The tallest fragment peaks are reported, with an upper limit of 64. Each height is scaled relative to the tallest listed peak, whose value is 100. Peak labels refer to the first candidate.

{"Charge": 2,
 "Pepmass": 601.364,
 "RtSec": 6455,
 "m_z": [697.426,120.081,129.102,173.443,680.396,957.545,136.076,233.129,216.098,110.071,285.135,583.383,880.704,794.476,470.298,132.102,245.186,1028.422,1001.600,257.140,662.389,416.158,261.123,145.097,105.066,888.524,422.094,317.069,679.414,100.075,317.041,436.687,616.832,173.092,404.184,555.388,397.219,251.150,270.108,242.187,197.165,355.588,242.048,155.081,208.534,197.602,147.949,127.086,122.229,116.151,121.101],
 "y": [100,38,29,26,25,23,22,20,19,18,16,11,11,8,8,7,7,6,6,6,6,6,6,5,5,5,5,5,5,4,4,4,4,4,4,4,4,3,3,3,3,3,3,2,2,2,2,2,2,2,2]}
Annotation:
132.102 → y1 +L
245.186 → y2 +L
470.298 → b4
583.383 → b5 +I
697.426 → b6 +N
794.476 → b7 +P
957.545 → b8 +Y
679.414 → b6-H2O
680.396 → b6-NH3
555.388 → a5
233.129 → internal PY-CO
261.123 → internal PY
136.076 → Imm-Y
Putative peptide: KVIEINPYLL
Estimated probability: 99%
Alternative assignments: none found
PTMs: none
Calculated monoisotopic mass: 1200.7118 Da
Explained intensity: 47%
Backbone bonds with an ion: 6 of 9
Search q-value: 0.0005
Order not fixed by the main ion series: K1-E4

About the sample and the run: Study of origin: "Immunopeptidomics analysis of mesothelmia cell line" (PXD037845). Sample: Homo sapiens. The experiment did not involve protease digestion of the sample. MS/MS acquired on Orbitrap Fusion.